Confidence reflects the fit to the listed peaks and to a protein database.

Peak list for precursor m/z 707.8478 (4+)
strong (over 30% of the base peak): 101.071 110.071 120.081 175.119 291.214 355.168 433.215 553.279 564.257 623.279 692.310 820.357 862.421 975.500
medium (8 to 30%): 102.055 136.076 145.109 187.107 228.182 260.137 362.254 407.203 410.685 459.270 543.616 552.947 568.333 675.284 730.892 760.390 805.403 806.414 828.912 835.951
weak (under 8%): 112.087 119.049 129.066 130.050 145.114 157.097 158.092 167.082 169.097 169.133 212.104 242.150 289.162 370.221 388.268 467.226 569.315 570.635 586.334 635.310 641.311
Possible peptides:
* [+144.1021]-DFTDS[+79.9663]QLQEGK[+144.1021]HVIGLQMGSNR (0.95)
Mods: an iTRAQ 4-plex tag on the N-terminus, phosphorylation on S5 and an iTRAQ 4-plex tag on K11; Chemical formula: C111[13C]6H191N34[15N]2O41PS; Bond coverage: 11 of 21; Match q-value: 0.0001; Protein: Transgelin (Tagln, P37804); Neutral mass: 2827.362 Da; Stretches of unproven order: T3-D4, S5-V13, G19-S20
Fragment assignments: immonium Q 101.071, immonium E 102.055, immonium H 110.071, immonium R-NH3 112.087, immonium F 120.081, cleaved tag 145.109, y1-NH3 158.092, y1 175.119, int QL 242.150, b1 260.137, y2 289.162, b2 407.203, y4 433.215, int EGK[+144.1021] 459.270, y5 564.257, b4 623.279, y6-NH3 675.284, y6 692.310, b11-H3PO4^2+ 760.390, y7 805.403, b6-H3PO4 820.357, b12-H3PO4^2+ 828.912, y8 862.421, y9 975.500

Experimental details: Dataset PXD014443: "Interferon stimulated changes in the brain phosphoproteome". The sample comes from Mus musculus. The sample: material: primary astrocytes; extract: singly phosphorylated peptides; fraction: 2. The digestion used trypsin. MS/MS acquired on Q Exactive.